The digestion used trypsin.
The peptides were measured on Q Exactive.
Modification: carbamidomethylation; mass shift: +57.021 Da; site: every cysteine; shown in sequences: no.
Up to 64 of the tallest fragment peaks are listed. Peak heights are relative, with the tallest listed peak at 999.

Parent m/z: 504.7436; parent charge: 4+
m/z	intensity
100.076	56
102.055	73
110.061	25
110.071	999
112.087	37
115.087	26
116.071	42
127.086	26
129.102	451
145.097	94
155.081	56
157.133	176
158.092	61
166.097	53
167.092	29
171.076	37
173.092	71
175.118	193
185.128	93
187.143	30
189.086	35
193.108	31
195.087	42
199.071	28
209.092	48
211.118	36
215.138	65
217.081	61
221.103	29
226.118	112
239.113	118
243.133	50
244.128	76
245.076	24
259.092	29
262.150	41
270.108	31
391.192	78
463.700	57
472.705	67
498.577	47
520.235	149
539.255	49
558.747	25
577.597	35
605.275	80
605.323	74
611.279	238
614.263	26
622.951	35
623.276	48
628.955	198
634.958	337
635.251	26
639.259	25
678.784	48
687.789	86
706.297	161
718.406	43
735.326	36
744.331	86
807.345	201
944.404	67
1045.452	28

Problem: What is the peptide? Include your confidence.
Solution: IATDKLEEATHTADESER
Confidence: 99%

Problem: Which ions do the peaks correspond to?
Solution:
H immonium: 110.071
y17^3: 634.958
y16^3: 611.279
y7: 807.345
y1: 175.118
a2: 157.133
y6: 706.297
y4: 520.235
internal TH: 239.113
internal AT-28: 145.097
b2: 185.128
y13^2: 744.331
y12^2: 687.789
y3: 391.192
internal DK: 244.128
E immonium: 102.055
internal AT: 173.092
y8^2: 472.705
y8: 944.404
internal LE-28: 215.138
y1-17: 158.092
internal TD: 217.081
y8-18^2: 463.700
internal AT-18: 155.081
internal LE: 243.133
y14^3: 539.255
y12-18^2: 678.784
R-17 immonium: 112.087
internal TH-28: 211.118
y13-18^2: 735.326
internal TD-28: 189.086
y15^3: 577.597
internal TH-18: 221.103
internal EE: 259.092
y9: 1045.452
internal TD-18: 199.071
y11-18^2: 614.263
y10^2: 558.747
internal DE: 245.076

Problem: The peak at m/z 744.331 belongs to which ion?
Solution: m/z 744.331 is assigned as y13^2, that is, the last 13 residues (LEEATHTADESER), charge 2+.

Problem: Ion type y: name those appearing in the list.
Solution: y1, y3, y4, y6, y7, y8, y9, y10, y12, y13, y14, y15, y16 and y17.

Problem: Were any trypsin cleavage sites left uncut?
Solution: Missed cleavages: 1; C-terminal to K5.

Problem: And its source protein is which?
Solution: BMA-LEV-11, isoform e (Bma-lev-11, A0A0J9YBS9), residues 119 to 136; the same sequence is also encoded elsewhere (other genes: 1).